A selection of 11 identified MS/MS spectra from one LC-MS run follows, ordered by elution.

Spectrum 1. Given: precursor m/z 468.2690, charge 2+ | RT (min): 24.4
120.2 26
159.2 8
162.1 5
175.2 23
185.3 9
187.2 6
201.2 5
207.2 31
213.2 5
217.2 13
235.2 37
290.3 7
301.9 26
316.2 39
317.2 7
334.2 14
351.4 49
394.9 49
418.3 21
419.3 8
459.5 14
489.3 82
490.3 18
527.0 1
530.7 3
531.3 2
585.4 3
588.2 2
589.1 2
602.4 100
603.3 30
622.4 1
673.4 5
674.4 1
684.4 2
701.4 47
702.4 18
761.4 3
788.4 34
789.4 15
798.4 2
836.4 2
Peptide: FSVLAKDR 99%
Modified residues: none
Precursor mass error: -0.2 ppm
Observed mass: 934.523 Da
Peak identities:
- 175.2: y1
- 290.3: y2
- 418.3: y3
- 489.3: y4
- 602.4: y5
- 301.9: y5++
- 701.4: y6
- 351.4: y6++
- 788.4: y7
- 394.9: y7++
- 235.2: b2
- 334.2: b3
- 761.4: b7
- 585.4: y5-NH3
- 684.4: y6-NH3
- 217.2: b2-H2O
- 316.2: b3-H2O
- 207.2: a2
- 459.5: precursor-H2O++
- 490.3: y4 isotope
- 603.3: y5 isotope
- 702.4: y6 isotope
- 789.4: y7 isotope

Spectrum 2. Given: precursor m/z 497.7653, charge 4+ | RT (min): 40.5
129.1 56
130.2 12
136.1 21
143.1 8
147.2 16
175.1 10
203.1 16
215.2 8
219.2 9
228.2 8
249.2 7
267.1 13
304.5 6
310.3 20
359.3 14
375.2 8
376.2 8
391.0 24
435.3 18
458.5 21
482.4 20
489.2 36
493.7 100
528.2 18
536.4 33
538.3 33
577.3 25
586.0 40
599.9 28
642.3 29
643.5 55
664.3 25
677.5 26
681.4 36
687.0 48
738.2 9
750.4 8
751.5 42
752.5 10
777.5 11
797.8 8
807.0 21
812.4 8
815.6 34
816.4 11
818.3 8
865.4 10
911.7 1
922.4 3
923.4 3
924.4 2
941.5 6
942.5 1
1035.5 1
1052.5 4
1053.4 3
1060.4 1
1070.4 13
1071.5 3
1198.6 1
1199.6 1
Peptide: KMVQESDLERHVTFLR 99%
Modified residues: none
Precursor mass error: +0.6 ppm
Observed mass: 1987.032 Da
Peak identities:
- 175.1: y1
- 435.3: y3
- 536.4: y4
- 586.0: y9++
- 391.0: y9+++
- 643.5: y10++
- 687.0: y11++
- 458.5: y11+++
- 751.5: y12++
- 815.6: y13++
- 865.4: y14++
- 359.3: b3
- 818.3: b7
- 1060.4: b9
- 677.5: b11++
- 777.5: b13++

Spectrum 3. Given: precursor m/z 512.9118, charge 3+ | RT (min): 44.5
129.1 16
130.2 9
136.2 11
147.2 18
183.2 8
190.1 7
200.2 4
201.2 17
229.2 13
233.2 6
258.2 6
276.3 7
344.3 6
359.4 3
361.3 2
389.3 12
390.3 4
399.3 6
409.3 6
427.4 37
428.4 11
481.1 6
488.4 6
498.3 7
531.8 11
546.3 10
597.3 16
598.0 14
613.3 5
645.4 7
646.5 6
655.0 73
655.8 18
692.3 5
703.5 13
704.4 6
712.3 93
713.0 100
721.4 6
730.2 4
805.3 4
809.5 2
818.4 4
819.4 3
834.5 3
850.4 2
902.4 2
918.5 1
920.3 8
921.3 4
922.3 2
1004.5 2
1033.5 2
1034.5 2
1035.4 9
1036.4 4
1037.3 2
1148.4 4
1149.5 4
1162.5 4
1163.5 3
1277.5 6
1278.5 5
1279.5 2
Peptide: IDDMSSRIDDLEK 99%
Modified residues: none
Precursor mass error: -0.1 ppm
Observed mass: 1535.714 Da
Peak identities:
- 147.2: y1
- 276.3: y2
- 389.3: y3
- 488.4: y8++
- 531.8: y9++
- 597.3: y10++
- 655.0: y11++
- 712.3: y12++
- 229.2: b2
- 344.3: b3
- 805.3: b7
- 918.5: b8
- 1033.5: b9
- 1148.4: b10
- 129.1: y1-H2O
- 258.2: y2-H2O
- 703.5: y12-H2O++
- 201.2: a2
- 390.3: y3 isotope
- 1034.5: b9 isotope

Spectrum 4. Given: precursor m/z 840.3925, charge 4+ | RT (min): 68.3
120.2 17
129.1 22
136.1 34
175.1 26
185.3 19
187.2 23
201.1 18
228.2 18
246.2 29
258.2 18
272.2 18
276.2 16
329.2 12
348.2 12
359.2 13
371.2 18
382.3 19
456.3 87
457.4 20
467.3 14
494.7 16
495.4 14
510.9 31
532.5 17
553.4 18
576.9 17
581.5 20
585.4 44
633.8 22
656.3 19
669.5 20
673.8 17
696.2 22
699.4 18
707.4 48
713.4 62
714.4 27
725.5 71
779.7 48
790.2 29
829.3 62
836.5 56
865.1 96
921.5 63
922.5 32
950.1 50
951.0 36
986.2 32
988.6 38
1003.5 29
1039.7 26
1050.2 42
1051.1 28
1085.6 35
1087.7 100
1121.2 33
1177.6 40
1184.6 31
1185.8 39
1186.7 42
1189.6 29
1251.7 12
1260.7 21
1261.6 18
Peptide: QRDHGEVGM(ox)EEEPFALGAEASNFQQEPIAR 90%
Modified residues: oxidation on M9
Precursor mass error: +2.6 ppm
Observed mass: 3357.541 Da
Peak identities:
- 175.1: y1
- 246.2: y2
- 359.2: y3
- 456.3: y4
- 585.4: y5
- 713.4: y6
- 988.6: y8
- 494.7: y8++
- 1189.6: y10
- 1260.7: y11
- 707.4: b12++
- 829.3: b14++
- 865.1: b15++
- 921.5: b16++
- 950.1: b17++
- 1050.2: b19++
- 1085.6: b20++
- 228.2: y2-H2O
- 382.3: b3-H2O
- 633.8: b17+++ or b11-H2O++
- 120.2: F immonium
- 457.4: y4 isotope
- 714.4: y6 isotope
- 1261.6: y11 isotope

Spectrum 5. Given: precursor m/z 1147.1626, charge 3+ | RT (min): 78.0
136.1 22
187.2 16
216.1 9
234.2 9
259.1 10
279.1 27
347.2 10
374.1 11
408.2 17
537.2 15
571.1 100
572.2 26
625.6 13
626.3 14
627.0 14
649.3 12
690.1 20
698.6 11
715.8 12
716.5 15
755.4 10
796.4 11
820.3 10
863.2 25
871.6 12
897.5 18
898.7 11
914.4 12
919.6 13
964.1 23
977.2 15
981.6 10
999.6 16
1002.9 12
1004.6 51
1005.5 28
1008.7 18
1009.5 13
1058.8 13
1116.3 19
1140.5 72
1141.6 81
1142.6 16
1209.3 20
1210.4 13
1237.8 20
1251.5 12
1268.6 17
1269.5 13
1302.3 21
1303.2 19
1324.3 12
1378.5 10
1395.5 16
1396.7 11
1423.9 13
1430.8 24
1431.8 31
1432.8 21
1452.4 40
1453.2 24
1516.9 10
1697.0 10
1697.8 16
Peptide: YDEEGGGEEDQDYDLSQLQQPEAMEHVLSK 99%
Modified residues: none
Precursor mass error: -0.6 ppm
Observed mass: 3438.466 Da
Peak identities:
- 234.2: y2
- 347.2: y3
- 914.4: y8
- 1140.5: y10
- 571.1: y10++
- 1268.6: y11
- 1396.7: y12
- 755.4: y13++
- 863.2: y15++
- 919.6: y16++
- 977.2: y17++
- 1058.8: y18++
- 1116.3: y19++
- 1237.8: y21++
- 1302.3: y22++
- 1395.5: y24++
- 1423.9: y25++
- 1452.4: y26++
- 1516.9: y27++
- 279.1: b2
- 408.2: b3
- 537.2: b4
- 1209.3: b11
- 216.1: y2-H2O
- 136.1: Y immonium
- 1210.4: b11 isotope
- 1269.5: y11 isotope

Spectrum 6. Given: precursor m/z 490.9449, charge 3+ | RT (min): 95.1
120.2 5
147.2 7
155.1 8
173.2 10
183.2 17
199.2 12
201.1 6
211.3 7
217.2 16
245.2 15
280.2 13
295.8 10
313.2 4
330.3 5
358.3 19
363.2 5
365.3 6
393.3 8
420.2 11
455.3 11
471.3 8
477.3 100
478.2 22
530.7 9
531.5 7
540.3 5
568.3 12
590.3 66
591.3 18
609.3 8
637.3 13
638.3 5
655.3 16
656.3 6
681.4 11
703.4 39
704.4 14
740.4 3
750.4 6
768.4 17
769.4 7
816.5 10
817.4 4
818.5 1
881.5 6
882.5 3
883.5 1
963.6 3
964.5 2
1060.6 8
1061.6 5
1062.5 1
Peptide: EAPLPFILLGGSEK 99%
Modified residues: none
Precursor mass error: -0.1 ppm
Observed mass: 1469.813 Da
Peak identities:
- 147.2: y1
- 363.2: y3
- 420.2: y4
- 477.3: y5
- 590.3: y6
- 295.8: y6++
- 703.4: y7
- 816.5: y8
- 963.6: y9
- 1060.6: y10
- 530.7: y10++
- 201.1: b2
- 655.3: b6
- 768.4: b7
- 881.5: b8
- 280.2: b3-H2O
- 393.3: b4-H2O
- 637.3: b6-H2O
- 750.4: b7-H2O
- 478.2: y5 isotope
- 591.3: y6 isotope
- 638.3: b6-H2O isotope
- 656.3: b6 isotope
- 704.4: y7 isotope
- 769.4: b7 isotope
- 817.4: y8 isotope
- 882.5: b8 isotope
- 964.5: y9 isotope
- 1061.6: y10 isotope

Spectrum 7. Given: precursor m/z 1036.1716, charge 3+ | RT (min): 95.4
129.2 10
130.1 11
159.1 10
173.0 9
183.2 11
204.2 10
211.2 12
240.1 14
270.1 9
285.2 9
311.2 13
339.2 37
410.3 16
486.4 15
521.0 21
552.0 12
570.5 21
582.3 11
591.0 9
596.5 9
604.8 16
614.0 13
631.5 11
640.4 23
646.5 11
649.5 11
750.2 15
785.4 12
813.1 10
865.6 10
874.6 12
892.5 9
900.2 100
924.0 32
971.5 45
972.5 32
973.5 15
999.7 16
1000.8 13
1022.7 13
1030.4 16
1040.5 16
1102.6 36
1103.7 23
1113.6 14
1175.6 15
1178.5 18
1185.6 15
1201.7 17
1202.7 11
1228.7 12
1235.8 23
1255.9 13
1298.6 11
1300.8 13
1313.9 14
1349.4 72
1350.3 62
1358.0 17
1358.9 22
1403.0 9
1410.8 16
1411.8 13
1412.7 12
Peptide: (pyro)-QQVAPMDDETGKELVLALYDYQEKSPR 90%
Modified residues: cyclisation to pyroglutamate on the N-terminus
Precursor mass error: -1.1 ppm
Observed mass: 3105.493 Da
Peak identities:
- 1022.7: y8
- 1185.6: y9
- 1298.6: y10
- 1300.8: y22++
- 1349.4: y23++
- 900.2: y23+++
- 240.1: b2
- 339.2: b3
- 410.3: b4
- 813.1: b15++
- 311.2: a3
- 1030.4: precursor-H2O+++

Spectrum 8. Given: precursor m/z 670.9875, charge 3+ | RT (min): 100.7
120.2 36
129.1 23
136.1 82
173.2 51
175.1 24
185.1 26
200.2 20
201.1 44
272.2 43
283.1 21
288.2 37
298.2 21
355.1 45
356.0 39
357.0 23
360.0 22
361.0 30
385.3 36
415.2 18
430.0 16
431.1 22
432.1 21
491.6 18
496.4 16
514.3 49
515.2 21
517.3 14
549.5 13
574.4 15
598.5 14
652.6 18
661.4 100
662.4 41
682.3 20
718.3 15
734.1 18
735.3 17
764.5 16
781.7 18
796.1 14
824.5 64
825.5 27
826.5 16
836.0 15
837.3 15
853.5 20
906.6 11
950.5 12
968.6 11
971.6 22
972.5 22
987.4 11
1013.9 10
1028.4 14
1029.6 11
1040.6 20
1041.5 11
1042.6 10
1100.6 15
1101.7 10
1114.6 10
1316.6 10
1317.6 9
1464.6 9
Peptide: SLSPYFSEEFYFEIPR 99%
Modified residues: none
Precursor mass error: -0.2 ppm
Observed mass: 2009.941 Da
Peak identities:
- 175.1: y1
- 272.2: y2
- 385.3: y3
- 514.3: y4
- 661.4: y5
- 824.5: y6
- 971.6: y7
- 1100.6: y8
- 1316.6: y10
- 201.1: b2
- 288.2: b3
- 1040.6: b9
- 853.5: y13-H2O++
- 173.2: a2
- 120.2: F immonium
- 136.1: Y immonium
- 515.2: y4 isotope
- 662.4: y5 isotope
- 825.5: y6 isotope
- 1041.5: b9 isotope
- 1101.7: y8 isotope
- 1317.6: y10 isotope

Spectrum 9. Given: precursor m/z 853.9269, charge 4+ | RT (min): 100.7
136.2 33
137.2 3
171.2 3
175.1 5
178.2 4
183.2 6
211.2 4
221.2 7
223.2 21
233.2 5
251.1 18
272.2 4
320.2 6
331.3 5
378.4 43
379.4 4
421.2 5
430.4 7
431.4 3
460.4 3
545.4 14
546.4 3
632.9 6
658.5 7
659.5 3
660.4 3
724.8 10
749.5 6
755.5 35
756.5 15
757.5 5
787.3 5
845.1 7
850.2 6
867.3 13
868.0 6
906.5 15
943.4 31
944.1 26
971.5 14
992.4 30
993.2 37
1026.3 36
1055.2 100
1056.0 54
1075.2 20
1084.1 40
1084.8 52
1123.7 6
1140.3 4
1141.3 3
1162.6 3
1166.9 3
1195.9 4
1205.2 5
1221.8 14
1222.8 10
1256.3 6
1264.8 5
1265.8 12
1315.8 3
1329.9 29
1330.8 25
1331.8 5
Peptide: YSSTFLDSAWRDLFSRSEPPVSEPLDVVGR 99%
Modified residues: none
Precursor mass error: +1.5 ppm
Observed mass: 3411.678 Da
Peak identities:
- 175.1: y1
- 331.3: y3
- 430.4: y4
- 545.4: y5
- 658.5: y6
- 755.5: y7
- 378.4: y7++
- 971.5: y9
- 1264.8: y12
- 632.9: y12++
- 867.3: y23+++
- 943.4: y25+++
- 1026.3: y27+++
- 1055.2: y28+++
- 1084.1: y29+++
- 251.1: b2
- 1075.2: b18++
- 1123.7: b19++
- 1221.8: b21++
- 1329.9: b23++
- 233.2: b2-H2O
- 320.2: b3-H2O
- 421.2: b4-H2O
- 223.2: a2
- 992.4: y26+++ or y18++
- 136.2: Y immonium
- 546.4: y5 isotope
- 659.5: y6 isotope
- 756.5: y7 isotope

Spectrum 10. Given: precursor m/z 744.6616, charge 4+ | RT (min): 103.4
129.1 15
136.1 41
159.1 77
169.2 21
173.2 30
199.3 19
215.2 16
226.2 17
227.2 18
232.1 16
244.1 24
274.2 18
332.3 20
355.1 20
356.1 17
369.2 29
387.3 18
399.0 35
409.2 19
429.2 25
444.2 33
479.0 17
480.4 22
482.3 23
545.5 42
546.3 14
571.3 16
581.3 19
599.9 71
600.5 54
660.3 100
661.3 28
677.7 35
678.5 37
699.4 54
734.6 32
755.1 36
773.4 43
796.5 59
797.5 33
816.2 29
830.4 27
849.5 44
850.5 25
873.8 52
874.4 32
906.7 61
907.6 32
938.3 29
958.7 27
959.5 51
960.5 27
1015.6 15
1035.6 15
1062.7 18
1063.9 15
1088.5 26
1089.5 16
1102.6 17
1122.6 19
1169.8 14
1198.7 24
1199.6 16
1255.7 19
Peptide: VPLPSEILGPVDQYLGVPYAAPPIGEKR 90%
Modified residues: none
Precursor mass error: +0.2 ppm
Observed mass: 2974.617 Da
Peak identities:
- 699.4: y6
- 796.5: y7
- 399.0: y7++
- 1198.7: y11
- 599.9: y11++
- 734.6: y14++
- 816.2: y15++
- 1035.6: y19++
- 959.5: y27+++
- 849.5: b8
- 906.7: b9
- 1102.6: b11
- 755.1: b14++
- 169.2: a2
- 938.3: b18++ or y9
- 136.1: Y immonium
- 797.5: y7 isotope
- 850.5: b8 isotope
- 907.6: b9 isotope
- 1199.6: y11 isotope

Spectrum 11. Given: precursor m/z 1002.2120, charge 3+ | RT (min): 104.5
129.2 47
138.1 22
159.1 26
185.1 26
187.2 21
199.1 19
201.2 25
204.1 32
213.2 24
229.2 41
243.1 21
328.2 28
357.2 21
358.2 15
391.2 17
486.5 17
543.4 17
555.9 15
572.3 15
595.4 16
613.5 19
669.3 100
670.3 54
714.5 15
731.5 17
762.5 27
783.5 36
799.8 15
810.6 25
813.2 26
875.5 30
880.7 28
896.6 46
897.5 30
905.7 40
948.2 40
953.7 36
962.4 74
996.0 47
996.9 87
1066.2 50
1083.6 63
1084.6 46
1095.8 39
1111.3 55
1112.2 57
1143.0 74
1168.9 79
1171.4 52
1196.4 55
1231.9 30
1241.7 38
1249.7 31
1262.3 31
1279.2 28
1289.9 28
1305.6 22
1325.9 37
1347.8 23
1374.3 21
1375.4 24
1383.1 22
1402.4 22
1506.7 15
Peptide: KEVADLSMGDLLLHTSVIWLNPPASLGK 99%
Modified residues: none
Precursor mass error: +1.3 ppm
Observed mass: 3003.614 Da
Peak identities:
- 204.1: y2
- 572.3: y6
- 669.3: y7
- 783.5: y8
- 896.6: y9
- 810.6: y15++
- 1066.2: y20++
- 1231.9: y23++
- 1374.3: y26++
- 357.2: b3
- 543.4: b5
- 905.7: b17++
- 962.4: b18++
- 1168.9: b21++
- 129.2: y1-H2O
- 187.2: y2-NH3
- 159.1: W immonium
- 670.3: y7 isotope
- 897.5: y9 isotope

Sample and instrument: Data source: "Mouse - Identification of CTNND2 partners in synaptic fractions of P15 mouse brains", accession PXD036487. The sample was obtained from Mus musculus. Recorded for this sample: strain: Swiss; material: brain synaptic membrane fraction; time: postnatal day 15. Proteins were cut into peptides with trypsin. Mass spectrometer Orbitrap Fusion, fragmentation HCD. Low-resolution MS/MS; allow 0.5 m/z on fragment masses.